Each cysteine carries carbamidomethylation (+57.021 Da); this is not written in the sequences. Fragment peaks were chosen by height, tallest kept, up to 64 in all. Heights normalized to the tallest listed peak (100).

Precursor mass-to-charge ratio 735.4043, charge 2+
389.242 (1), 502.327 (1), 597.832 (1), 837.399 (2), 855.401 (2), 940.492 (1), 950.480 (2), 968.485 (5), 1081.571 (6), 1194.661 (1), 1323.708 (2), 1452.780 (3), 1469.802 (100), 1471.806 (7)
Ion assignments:
  389.24 y3+
  502.33 y4+
  597.83 b10++
  837.40 b7-H2O+
  855.40 b7+
  940.49 a8+
  950.48 b8-H2O+
  968.49 b8+
  1081.57 b9+
  1194.66 b10+
  1323.71 b11+
  1469.80 precursor+
Top hit: RSFEYATILLEK, very likely
Modifications: none | Elemental formula: C68H108N16O20 | Calculated monoisotopic mass: 1468.7926 Da | Mass error: +1.0 ppm | Intensity explained: 92% | Bonds covered: 5 of 11 | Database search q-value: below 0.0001 | Measured neutral mass: 1468.794 Da | Order taken from the database: R1-T7

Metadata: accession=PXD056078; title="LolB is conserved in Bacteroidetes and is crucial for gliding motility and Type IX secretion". This sample is of Flavobacterium johnsoniae origin. Proteins were digested with trypsin. Mass spectrometer used: timsTOF Pro.